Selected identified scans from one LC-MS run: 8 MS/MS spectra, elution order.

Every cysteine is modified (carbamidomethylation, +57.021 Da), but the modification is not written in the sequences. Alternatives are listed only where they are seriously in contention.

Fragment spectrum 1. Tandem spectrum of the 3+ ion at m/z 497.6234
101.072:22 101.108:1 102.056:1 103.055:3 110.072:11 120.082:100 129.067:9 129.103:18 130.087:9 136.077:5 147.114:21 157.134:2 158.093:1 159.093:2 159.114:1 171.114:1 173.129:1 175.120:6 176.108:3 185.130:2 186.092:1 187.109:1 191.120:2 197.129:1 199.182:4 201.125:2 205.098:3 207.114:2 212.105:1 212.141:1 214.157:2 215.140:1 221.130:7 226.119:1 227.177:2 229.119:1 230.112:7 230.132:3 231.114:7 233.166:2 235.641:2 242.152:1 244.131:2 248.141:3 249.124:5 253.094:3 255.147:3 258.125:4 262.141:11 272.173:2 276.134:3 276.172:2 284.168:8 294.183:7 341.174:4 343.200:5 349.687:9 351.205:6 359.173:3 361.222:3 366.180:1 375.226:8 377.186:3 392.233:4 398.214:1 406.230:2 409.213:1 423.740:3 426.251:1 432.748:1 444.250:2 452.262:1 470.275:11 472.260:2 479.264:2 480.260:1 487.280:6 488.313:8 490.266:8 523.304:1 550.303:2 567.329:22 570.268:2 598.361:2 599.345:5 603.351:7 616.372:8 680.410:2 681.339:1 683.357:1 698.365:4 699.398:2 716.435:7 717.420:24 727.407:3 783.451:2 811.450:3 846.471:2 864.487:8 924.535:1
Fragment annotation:
175.120 y1+ +R
272.173 y2+ +P
470.275 y4+ +PT
235.641 y4++
567.329 y5+ +P
284.168 y5++
680.410 y6+ +L
276.172 b2+ +KF
698.365 b6+
349.687 b6++
811.450 b7+ +L
406.230 b7++
924.535 b8+ +L
158.093 y1-NH3+
255.147 y2-NH3+
452.262 y4-H2O+
550.303 y5-NH3+
599.345 y11-H2O++
681.339 b6-NH3+
341.174 b6-NH3++
101.108 a1+
783.451 a7+
366.180 int(IHD)
479.264 int(IHDL)
110.072 imm(H)
120.082 imm(F)
Likeliest peptide: KFGIHDLLPPTPR
Confidence in the match: firm
Calculated monoisotopic mass: 1489.8405 Da
Precursor error: +5.2 ppm
Protein match: Mitochondrial 54S ribosomal protein YmL25 (CAALFM_CR10830CA, A0A1D8PUC5)
Protein positions: 78-90
Further peaks fit a co-eluting peptide: GAFTQLLDK, charge 2, m/z 496.78; its peaks: b2+ 129.067, y1+ 147.114, y2+ 262.141, b3+ 276.134, y3+ 375.226, b4+ 377.186, y4+ 488.313, y5+ 616.372, y6+ 717.420, y7+ 864.487

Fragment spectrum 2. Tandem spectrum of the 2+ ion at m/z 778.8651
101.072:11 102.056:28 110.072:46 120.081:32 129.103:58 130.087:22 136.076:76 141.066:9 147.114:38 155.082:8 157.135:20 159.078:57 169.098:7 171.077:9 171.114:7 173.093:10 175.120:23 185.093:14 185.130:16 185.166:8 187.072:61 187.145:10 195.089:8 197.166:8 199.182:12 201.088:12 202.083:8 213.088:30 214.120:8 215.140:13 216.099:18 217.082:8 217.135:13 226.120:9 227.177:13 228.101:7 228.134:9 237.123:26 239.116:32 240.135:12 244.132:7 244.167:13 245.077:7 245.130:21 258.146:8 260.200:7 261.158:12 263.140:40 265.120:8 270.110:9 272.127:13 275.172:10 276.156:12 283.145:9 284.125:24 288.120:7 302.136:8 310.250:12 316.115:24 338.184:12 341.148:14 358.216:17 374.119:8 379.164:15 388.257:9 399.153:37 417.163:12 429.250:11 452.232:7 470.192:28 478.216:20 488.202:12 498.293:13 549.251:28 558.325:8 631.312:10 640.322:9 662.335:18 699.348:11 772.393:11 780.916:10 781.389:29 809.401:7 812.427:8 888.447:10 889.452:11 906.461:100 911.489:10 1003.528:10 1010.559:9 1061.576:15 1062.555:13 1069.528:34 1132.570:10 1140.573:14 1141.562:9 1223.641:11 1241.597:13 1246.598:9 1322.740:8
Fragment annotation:
147.114 y1+ +K
276.156 y2+ +E
478.216 y4+ +SD
549.251 y5+ +A
662.335 y6+ +L
809.401 y7+ +F
906.461 y8+ +P
1069.528 y9+ +Y
1140.573 y10+ +A
1241.597 y11+ +T
187.072 b2+ +DA
316.115 b3+ +E
417.163 b4+ +T
488.202 b5+ +A
129.103 y1-H2O+
130.087 y1-NH3+
258.146 y2-H2O+
888.447 y8-H2O+
399.153 b4-H2O+
470.192 b5-H2O+
159.078 a2+
288.120 a3+
284.125 int(AET-H2O)
302.136 int(AET)
358.216 int(PFL)
429.250 int(PFLA)
631.312 int(PFLASD)
102.056 imm(E)
120.081 imm(F)
136.076 imm(Y)
889.452 y8-H2O+ iso1
Likeliest peptide: DAETAYPFLASDEK
Confidence in the match: firm
Calculated monoisotopic mass: 1555.7042 Da
Precursor error: +7.3 ppm
Protein match: Mitochondrial thiamine pyrophosphate carrier 1 (RIM2, Q59TD1)
Protein positions: 15-28

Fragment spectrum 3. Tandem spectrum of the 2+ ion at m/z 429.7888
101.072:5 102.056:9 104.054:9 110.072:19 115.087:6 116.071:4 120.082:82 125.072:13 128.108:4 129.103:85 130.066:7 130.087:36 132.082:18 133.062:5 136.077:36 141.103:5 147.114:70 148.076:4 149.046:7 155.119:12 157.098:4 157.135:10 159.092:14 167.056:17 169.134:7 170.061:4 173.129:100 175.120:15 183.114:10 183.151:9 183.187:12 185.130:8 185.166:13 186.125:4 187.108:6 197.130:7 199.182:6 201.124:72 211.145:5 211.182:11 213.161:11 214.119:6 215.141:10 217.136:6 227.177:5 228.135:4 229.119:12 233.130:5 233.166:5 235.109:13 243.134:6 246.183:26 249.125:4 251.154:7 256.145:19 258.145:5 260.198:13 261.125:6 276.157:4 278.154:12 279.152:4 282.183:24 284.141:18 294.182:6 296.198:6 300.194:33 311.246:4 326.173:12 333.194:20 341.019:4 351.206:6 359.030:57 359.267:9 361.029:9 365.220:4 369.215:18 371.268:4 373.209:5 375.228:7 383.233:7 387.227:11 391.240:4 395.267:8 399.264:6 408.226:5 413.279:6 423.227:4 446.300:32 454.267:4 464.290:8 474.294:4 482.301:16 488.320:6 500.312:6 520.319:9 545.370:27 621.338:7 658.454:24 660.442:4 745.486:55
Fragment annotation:
147.114 y1+ +K
246.183 y2+ +V
359.267 y3+ +L
446.300 y4+ +S
545.370 y5+ +V
658.454 y6+ +I
745.486 y7+ +S
201.124 b2+ +IS
413.279 b4+ +IV
500.312 b5+ +S
129.103 y1-H2O+
130.087 y1-NH3+
215.141 y4-NH3++
183.114 b2-H2O+
296.198 b3-H2O+
395.267 b4-H2O+
482.301 b5-H2O+
173.129 a2+
282.183 int(SIV-H2O)
300.194 int(SIV)
387.227 int(SIVS)
399.264 int(VSLV)
Likeliest peptide: ISIVSLVK
Confidence in the match: firm
Calculated monoisotopic mass: 857.5586 Da
Precursor error: +5.2 ppm
Protein match: Mitochondrial thiamine pyrophosphate carrier 1 (CAALFM_C700380WA, A0A1D8PQK1)
Protein positions: 219-226

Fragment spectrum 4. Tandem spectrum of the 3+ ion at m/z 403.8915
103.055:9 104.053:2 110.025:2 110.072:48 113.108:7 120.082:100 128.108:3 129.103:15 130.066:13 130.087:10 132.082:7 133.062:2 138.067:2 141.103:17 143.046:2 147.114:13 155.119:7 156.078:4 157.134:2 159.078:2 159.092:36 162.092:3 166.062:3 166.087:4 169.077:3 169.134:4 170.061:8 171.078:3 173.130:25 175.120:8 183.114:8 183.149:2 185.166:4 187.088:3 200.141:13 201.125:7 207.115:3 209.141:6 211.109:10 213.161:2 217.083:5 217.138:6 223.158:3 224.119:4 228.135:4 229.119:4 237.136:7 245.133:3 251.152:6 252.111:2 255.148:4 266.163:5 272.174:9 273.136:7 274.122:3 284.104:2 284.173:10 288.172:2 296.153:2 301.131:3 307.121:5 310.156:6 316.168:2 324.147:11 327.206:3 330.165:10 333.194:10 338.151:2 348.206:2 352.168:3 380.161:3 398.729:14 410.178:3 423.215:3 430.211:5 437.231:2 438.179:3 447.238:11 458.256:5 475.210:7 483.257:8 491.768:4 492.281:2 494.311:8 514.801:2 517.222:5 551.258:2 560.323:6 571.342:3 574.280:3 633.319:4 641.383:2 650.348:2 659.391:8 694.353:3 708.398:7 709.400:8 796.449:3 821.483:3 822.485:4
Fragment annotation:
147.114 y1+ +K
333.194 y2+ +W
447.238 y3+ +N
560.323 y4+ +I
659.391 y5+ +V
796.449 y6+ +H
398.729 y6++
491.768 y7++ +W
228.135 b2+ +NL
650.348 b5+ +WHV
129.103 y1-H2O+
130.087 y1-NH3+
316.168 y2-NH3+
430.211 y3-NH3+
483.257 y7-NH3++
211.109 b2-NH3+
633.319 b5-NH3+
200.141 a2+
327.206 int(VIN)
423.215 int(WHV)
437.231 int(LWH)
110.072 imm(H)
159.092 imm(W)
Likeliest peptide: NLWHVINWK
Confidence in the match: firm
Calculated monoisotopic mass: 1208.6455 Da
Precursor error: +5.9 ppm
Protein match: Superoxide dismutase [Mn], mitochondrial (SOD2, O13401)
Protein positions: 218-226

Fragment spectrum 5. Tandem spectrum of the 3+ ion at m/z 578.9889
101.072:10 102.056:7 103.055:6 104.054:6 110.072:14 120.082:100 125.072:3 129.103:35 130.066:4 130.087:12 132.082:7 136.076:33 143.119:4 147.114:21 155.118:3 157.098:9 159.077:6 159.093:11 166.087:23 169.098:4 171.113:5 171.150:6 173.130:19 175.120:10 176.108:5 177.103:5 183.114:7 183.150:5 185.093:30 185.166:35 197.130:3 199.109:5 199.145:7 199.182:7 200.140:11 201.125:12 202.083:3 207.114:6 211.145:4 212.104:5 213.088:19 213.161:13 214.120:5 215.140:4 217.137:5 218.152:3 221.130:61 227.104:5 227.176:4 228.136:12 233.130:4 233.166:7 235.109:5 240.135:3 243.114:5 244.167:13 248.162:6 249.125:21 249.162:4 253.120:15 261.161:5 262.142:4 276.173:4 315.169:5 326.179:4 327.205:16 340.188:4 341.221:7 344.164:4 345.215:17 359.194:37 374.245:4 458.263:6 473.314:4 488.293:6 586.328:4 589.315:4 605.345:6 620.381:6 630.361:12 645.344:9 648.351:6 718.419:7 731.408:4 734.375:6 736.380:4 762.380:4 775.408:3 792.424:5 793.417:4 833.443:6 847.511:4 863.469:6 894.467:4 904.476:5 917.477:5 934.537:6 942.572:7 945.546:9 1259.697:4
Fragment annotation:
147.114 y1+ +K
248.162 y2+ +T
345.215 y3+ +P
473.314 y4+ +K
620.381 y5+ +F
847.511 y7+ +NI
934.537 y8+ +S
1259.697 y11+ +PDL
630.361 y11++
249.125 b2+ +TF
129.103 y1-H2O+
130.087 y1-NH3+
327.205 y3-H2O+
221.130 a2+
315.169 int(LSN)
120.082 imm(F)
Likeliest peptide: TFINPDLSNIFKPTK
Confidence in the match: firm
Calculated monoisotopic mass: 1733.9352 Da
Precursor error: +5.6 ppm
Protein match: Rab proteins geranylgeranyltransferase component A (MRS6, O93831)
Protein positions: 484-498
Further peaks fit a co-eluting peptide: KVTEEFVASF, charge 2, m/z 578.80; its peaks: y1+ 166.087, y2+ 253.120, b4+ 458.263, b6+ 734.375, b7+ 833.443, b8+ 904.476

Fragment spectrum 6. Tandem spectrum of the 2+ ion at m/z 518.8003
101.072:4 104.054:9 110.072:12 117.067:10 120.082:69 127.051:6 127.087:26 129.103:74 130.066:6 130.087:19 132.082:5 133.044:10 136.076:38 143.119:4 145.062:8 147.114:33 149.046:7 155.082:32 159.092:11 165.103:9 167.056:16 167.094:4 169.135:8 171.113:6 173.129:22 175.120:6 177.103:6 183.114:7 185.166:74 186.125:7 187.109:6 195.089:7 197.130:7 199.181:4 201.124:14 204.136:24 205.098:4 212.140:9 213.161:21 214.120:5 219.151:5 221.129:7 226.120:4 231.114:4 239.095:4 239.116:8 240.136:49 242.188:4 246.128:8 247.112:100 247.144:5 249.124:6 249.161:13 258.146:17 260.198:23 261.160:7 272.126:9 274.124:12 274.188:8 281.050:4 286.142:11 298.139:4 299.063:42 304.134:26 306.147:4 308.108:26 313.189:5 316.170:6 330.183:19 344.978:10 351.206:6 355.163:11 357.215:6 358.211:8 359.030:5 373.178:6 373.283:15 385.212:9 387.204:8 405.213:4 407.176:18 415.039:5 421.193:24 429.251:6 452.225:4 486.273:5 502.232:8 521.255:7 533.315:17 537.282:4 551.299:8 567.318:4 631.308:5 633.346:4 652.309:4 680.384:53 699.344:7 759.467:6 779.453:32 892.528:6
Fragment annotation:
147.114 y1+ +K
260.198 y2+ +L
373.283 y3+ +L
533.315 y4+ +C
680.384 y5+ +F
779.453 y6+ +V
145.062 b2+ +GS
258.146 b3+ +L
357.215 b4+ +V
129.103 y1-H2O+
130.087 y1-NH3+
242.188 y2-H2O+
127.051 b2-H2O+
240.136 b3-H2O+
486.273 b5-H2O+
117.067 a2+
407.176 int(VFC)
421.193 int(FCL)
120.082 imm(F)
133.044 imm(C(cam))
Likeliest peptide: GSLVFCLLK
Confidence in the match: firm
Calculated monoisotopic mass: 1035.5787 Da
Precursor error: +7.1 ppm
Protein match: Calcium channel YVC1 (YVC1, Q5A2J7)
Protein positions: 102-110

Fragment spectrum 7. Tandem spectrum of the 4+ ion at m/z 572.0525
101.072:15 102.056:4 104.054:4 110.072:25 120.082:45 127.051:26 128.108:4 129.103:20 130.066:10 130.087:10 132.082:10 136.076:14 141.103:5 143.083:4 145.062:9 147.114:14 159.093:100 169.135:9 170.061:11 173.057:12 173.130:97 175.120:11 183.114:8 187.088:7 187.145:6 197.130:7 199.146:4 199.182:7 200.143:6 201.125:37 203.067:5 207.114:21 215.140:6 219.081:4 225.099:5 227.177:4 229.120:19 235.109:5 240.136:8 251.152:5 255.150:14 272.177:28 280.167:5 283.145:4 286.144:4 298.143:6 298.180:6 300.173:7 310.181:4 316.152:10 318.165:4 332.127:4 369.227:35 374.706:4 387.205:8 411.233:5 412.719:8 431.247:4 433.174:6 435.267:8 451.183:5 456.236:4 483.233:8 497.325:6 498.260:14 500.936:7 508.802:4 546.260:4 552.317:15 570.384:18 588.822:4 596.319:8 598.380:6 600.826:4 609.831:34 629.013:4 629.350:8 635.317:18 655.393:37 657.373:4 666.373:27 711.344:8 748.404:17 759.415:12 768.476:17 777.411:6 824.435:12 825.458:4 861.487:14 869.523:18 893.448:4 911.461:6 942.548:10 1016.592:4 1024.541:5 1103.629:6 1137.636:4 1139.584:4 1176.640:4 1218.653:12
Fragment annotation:
147.114 y1+ +K
310.181 y2+ +Y
411.233 y3+ +T
498.260 y4+ +S
635.317 y5+ +H
318.165 y5++
748.404 y6+ +I
374.706 y6++
861.487 y7+ +L
431.247 y7++
1176.640 y10+ +DSL
588.822 y10++
759.415 y13++ +DLI
629.013 y16+++ +PNR
173.057 b2+ +GD
286.144 b3+ +I
129.103 y1-H2O+
130.087 y1-NH3+
145.062 a2+
110.072 imm(H)
136.076 imm(Y)
629.350 y16+++ iso1
Likeliest peptide: GDIDPNRDLIDSLLIHSTYK
Confidence in the match: firm
Calculated monoisotopic mass: 2284.1699 Da
Precursor error: +4.8 ppm
Protein match: Lanosterol 14-alpha demethylase (ERG11, P10613)
Protein positions: 268-287

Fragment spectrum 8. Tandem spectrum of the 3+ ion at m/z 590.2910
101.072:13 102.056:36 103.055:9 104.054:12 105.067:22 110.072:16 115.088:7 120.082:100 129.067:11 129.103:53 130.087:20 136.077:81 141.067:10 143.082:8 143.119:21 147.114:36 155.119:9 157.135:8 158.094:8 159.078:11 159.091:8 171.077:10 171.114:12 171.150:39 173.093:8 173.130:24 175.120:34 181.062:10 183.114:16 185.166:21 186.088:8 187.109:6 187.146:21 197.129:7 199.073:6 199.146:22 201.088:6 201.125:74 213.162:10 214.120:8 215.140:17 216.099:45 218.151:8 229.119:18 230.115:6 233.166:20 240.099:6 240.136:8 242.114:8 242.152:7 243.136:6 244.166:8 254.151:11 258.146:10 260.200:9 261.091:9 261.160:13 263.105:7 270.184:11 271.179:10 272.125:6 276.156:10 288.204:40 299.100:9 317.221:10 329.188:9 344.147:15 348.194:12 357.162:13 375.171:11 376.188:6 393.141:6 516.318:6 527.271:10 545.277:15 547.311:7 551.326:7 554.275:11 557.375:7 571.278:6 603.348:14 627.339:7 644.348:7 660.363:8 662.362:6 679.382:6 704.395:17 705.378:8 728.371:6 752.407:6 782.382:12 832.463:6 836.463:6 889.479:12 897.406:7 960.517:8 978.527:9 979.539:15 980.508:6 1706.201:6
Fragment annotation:
147.114 y1+ +K
276.156 y2+ +E
782.382 y6+
897.406 y7+ +D
375.171 b3+ +CTL
545.277 b5+ +VA
644.348 b6+ +V
129.103 y1-H2O+
130.087 y1-NH3+
258.146 y2-H2O+
357.162 b3-H2O+
527.271 b5-H2O+
102.056 imm(E)
104.054 imm(M)
120.082 imm(F)
Likeliest peptide: CTLVAVVEDLDFMEK
Confidence in the match: firm
Calculated monoisotopic mass: 1767.8423 Da
Precursor error: +5.0 ppm
Protein match: Small ribosomal subunit protein uS11m (CAALFM_C601980CA, A0A1D8PPR6)
Protein positions: 84-98

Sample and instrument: Biological source: Candida albicans. The sample: material: isolated mitochondria; extract: FASP trypsin digest. The peptides come from proteins digested with trypsin. Spectra from LTQ Orbitrap Elite, fragmentation method HCD.